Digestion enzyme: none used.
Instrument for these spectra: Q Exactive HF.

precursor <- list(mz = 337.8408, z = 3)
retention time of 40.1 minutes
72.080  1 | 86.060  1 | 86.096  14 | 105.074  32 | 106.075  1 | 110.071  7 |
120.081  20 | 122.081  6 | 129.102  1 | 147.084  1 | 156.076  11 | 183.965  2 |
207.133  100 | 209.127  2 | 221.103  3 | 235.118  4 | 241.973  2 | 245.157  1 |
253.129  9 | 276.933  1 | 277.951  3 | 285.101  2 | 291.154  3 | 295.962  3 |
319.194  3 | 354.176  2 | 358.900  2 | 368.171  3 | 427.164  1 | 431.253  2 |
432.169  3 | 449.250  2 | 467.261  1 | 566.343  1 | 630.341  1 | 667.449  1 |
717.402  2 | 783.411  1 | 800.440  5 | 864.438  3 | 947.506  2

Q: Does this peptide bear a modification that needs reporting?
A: The answer is yes: oxidation on M2.

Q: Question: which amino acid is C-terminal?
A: Residue: histidine (H).

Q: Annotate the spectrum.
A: 156.076 = y_1, 253.129 = y_2, 354.176 = y_3, 467.261 = y_4, 717.402 = y_6, 864.438 = y_7, 432.169 = b_3, 235.118 = y_2-18, 449.250 = y_4-18, 800.440 = y_7-64, 368.171 = b_3-64, 86.096 = imm(L/I), 110.071 = imm(H), 120.081 = imm(F)

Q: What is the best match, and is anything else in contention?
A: {"FM(ox)HILTPH": 0.99}

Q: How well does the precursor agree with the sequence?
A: Against the calculated m/z of 337.8409, the error is -0.2 ppm.

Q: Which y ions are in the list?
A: y1, y2, y3, y4, y6 and y7.

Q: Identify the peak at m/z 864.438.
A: Peak m/z 864.438 -> y_7: the last 7 residues (MHILTPH), charge 1+.

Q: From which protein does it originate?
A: Ubiquitin-associated protein 2-like (UBAP2L, Q14157, Homo sapiens), residues 1032 to 1039.